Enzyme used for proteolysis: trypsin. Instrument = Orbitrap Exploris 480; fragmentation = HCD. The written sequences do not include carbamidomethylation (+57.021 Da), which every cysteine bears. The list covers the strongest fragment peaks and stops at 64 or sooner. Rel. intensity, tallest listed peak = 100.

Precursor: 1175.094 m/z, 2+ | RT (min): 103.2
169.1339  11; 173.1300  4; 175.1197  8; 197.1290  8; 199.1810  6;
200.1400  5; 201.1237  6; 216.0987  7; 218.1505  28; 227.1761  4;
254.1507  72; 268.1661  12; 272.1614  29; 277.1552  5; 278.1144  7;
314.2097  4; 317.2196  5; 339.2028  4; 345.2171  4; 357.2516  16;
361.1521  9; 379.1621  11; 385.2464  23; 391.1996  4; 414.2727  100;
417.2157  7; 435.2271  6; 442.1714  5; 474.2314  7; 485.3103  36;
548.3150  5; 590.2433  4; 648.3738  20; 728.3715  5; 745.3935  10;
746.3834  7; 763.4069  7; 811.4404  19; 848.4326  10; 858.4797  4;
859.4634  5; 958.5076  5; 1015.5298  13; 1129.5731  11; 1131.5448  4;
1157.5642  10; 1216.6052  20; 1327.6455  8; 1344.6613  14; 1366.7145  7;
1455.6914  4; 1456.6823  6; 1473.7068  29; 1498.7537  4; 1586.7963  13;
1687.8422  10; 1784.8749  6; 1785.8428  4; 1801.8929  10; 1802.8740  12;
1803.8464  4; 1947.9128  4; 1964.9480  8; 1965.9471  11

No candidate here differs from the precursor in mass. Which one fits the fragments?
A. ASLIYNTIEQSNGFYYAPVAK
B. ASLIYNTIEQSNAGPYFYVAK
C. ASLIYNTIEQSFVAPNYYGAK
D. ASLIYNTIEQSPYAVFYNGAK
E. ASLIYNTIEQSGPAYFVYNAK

A.

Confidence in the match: 0.99
Peak annotations: 414.2727 y4, 254.1507 b3-H2O, 485.3103 y5, 1473.7068 y13, 272.1614 b3, 218.1505 y2, 385.2464 b4, 648.3738 y6, 1216.6052 y11, 811.4404 y7, 357.2516 a4, 1344.6613 y12, 1015.5298 y9, 1586.7963 y14, 268.1661 int APV, 1129.5731 y10, 1965.9471 y17 isotope, 169.1339 int PV-CO, 379.1621 int YNT, 1801.8929 y16, 745.3935 b7-H2O, 1687.8422 y15, 361.1521 int YNT-H2O, 197.1290 int PV, 1327.6455 y12-NH3, 1964.9480 y17, 278.1144 int YN, 216.0987 int NT, 763.4069 b7, 1456.6823 y13-NH3, 199.1810 int LI-CO, 201.1237 y2-NH3, 859.4634 b8-NH3, 200.1400 y2-H2O, 548.3150 b5, 958.5076 y8, 317.2196 y3, 277.1552 int IY, 1947.9128 y17-NH3, 339.2028 int APVA, 391.1996 int IYN, 1455.6914 y13-H2O, 314.2097 int SLI, 227.1761 int LI, 858.4797 b8-H2O